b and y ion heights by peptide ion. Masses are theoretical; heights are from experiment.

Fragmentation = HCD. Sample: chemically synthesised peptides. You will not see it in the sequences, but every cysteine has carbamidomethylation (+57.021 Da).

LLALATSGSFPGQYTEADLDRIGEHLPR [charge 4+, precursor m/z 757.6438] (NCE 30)
175.119	2	y1
227.175	39	b2
261.661	1	y4 2+
272.172	6	y2
298.213	42	b3
385.256	2	y3
411.297	5	b4
482.334	5	b5
489.286	9	y8 2+
522.315	8	y4
541.281	2	y14 3+
546.799	1	y9 2+
583.381	2	b6
595.636	1	y15 3+
603.341	14	y10 2+
638.322	1	y16 3+
651.357	1	y5
660.855	8	y11 2+
670.413	1	b7
689.680	59	y18 3+
696.373	23	y12 2+
708.379	3	y6
738.703	9	y19 3+
760.894	21	y13 2+
811.418	45	y14 2+
814.467	2	b9
815.731	1	y22 3+
821.463	2	y7
892.950	43	y15 2+
956.979	11	y16 2+
961.535	1	b10
985.490	31	y17 2+
1034.016	100	y18 2+
1107.551	8	y19 2+
1151.067	5	y20 2+
1179.577	8	y21 2+
1205.675	2	y10
1223.093	5	y22 2+
1273.617	2	y23 2+
1309.136	2	y24 2+

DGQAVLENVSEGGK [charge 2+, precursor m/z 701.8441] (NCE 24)
147.113	4	y1
173.056	4	b2
204.134	3	y2
261.156	10	y3
301.114	25	b3
372.151	39	b4
390.198	3	y4
471.220	33	b5
477.230	13	y5
516.272	2	y10 2+
576.299	4	y6
584.304	12	b6
615.820	3	y12 2+
690.342	21	y7
713.346	6	b7
819.384	43	y8
827.389	2	b8
926.458	6	b9
932.468	100	y9
1013.490	1	b10
1031.537	40	y10
1102.574	27	y11

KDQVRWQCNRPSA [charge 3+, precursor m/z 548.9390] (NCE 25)
244.129	5	b2
274.140	2	y3
314.182	2	b5 2+
471.251	2	b7 2+
471.256	2	b4
544.284	3	y5
551.267	2	b8 2+
587.780	6	y9 2+
637.315	6	y10 2+
686.339	3	b10 2+
701.344	33	y11 2+
704.314	3	y6
758.857	100	y12 2+
832.373	2	y7

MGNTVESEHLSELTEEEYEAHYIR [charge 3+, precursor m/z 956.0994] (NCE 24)
175.119	20	y1
288.203	7	y2
303.112	6	b3
404.160	12	b4
451.266	27	y3
476.238	9	y7 2+
503.228	14	b5
588.325	24	y4
605.280	10	y9 2+
632.271	7	b6
657.785	12	b12 2+
659.362	33	y5
714.327	7	b13 2+
720.326	15	y11 2+
764.851	7	b14 2+
776.868	19	y12 2+
788.405	34	y6
829.372	9	b15 2+
884.905	24	y14 2+
893.894	16	b16 2+
941.447	29	y15 2+
951.468	32	y7
958.415	11	b17 2+
985.404	6	b9
1009.976	38	y16 2+
1074.498	14	y17 2+
1080.511	26	y8
1098.488	11	b10
1104.468	9	b19 2+
1118.014	60	y18 2+
1182.535	100	y19 2+
1208.516	9	b21 2+
1209.553	17	y9
1232.069	41	y20 2+
1282.593	14	y21 2+
1290.048	7	b22 2+
1338.596	19	y10
1339.615	16	y22 2+
1346.590	23	b23 2+
1368.125	10	y23 2+
1427.647	8	b13
1439.644	19	y11
1552.728	7	y12

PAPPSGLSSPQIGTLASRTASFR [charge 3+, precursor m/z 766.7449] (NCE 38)
169.097	39	b2
175.119	27	y1
266.150	4	b3
322.187	3	y2
363.203	2	b4
409.219	2	y3
448.241	2	y8 2+
480.257	4	y4
504.783	2	y9 2+
581.304	7	y5
583.817	9	y11 2+
640.359	5	y12 2+
704.389	4	y13 2+
752.915	80	y14 2+
796.431	35	y15 2+
839.947	66	y16 2+
895.474	3	y8
896.489	14	y17 2+
925.000	47	y18 2+
968.516	83	y19 2+
1008.559	14	y9
1017.042	100	y20 2+
1065.569	10	y21 2+
1101.087	3	y22 2+
1166.628	2	y11
1279.712	2	y12

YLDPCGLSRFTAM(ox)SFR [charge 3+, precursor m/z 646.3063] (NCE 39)
175.119	100	y1
277.155	37	b2
322.187	17	y2
392.182	23	b3
409.219	16	y3
556.255	5	y4
559.774	8	y9 2+
644.827	33	y11 2+
724.842	32	y12 2+
728.340	6	y6
764.850	13	b13 2+
773.369	78	y13 2+
830.882	5	y14 2+

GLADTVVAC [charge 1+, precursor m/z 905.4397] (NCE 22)
448.222	15	y4
557.293	82	b6
656.361	100	b7
727.398	72	b8

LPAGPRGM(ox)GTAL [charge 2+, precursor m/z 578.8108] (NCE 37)
132.102	76	y1
203.139	66	y2
211.144	53	b2
282.181	14	b3
339.203	11	b4
477.745	18	b10 2+
513.263	15	b11 2+
522.269	73	y11 2+
818.419	23	y8
853.435	8	b9
875.440	63	y9
946.477	100	y10
954.483	20	b10
1025.520	28	b11
1043.530	44	y11

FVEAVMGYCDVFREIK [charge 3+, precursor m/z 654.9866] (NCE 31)
147.113	25	y1
247.144	55	b2
260.197	22	y2
376.187	15	b3
447.224	16	b4
533.771	9	y8 2+
545.341	11	y4
615.303	16	y9 2+
643.814	45	y10 2+
692.409	15	y5
709.334	84	y11 2+
758.868	36	y12 2+
791.477	23	y6
794.387	38	y13 2+
858.908	100	y14 2+
906.504	16	y7
908.442	16	y15 2+
1066.535	37	y8
1229.598	10	y9
1271.543	3	b11
1286.620	41	y10
1417.660	16	y11

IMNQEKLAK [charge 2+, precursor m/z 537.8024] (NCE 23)
147.113	20	y1
218.150	10	y2
245.132	29	b2
331.234	6	y3
359.175	5	b3
415.740	48	y7 2+
459.329	11	y4
481.260	73	y8 2+
487.233	4	b4
588.372	13	y5
616.276	7	b5
716.430	15	y6
744.371	4	b6
830.473	100	y7
857.455	13	b7
928.492	26	b8
961.514	22	y8

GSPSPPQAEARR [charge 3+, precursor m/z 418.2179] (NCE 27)
145.061	8	b2
175.119	4	y1
201.632	3	y3 2+
329.146	1	b4
402.257	2	y3
414.228	15	y7 2+
462.754	100	y8 2+
506.270	53	y9 2+
523.251	1	b6
554.797	66	y10 2+
602.337	1	y5
827.448	1	y7

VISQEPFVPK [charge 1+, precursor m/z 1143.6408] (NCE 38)
147.113	18	y1
213.160	50	b2
244.166	100	y2
343.234	19	y3
557.293	16	b5
587.355	17	y5

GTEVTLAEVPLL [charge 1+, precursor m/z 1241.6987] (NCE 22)
342.239	3	y3
387.187	1	b4
441.307	3	y4
488.235	1	b5
570.350	1	y5
601.319	5	b6
641.387	2	y6
672.356	7	b7
754.471	1	y7
801.399	32	b8
900.467	100	b9
997.520	2	b10
1110.604	4	b11

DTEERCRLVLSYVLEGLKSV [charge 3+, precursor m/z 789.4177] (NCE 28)
118.086	2	y1
205.118	7	y2
333.213	11	y3
503.319	3	y5
761.870	5	b12 2+
811.404	11	b13 2+
867.946	11	b14 2+
932.467	20	b15 2+
960.978	53	b16 2+
1017.520	100	b17 2+
1081.567	17	b18 2+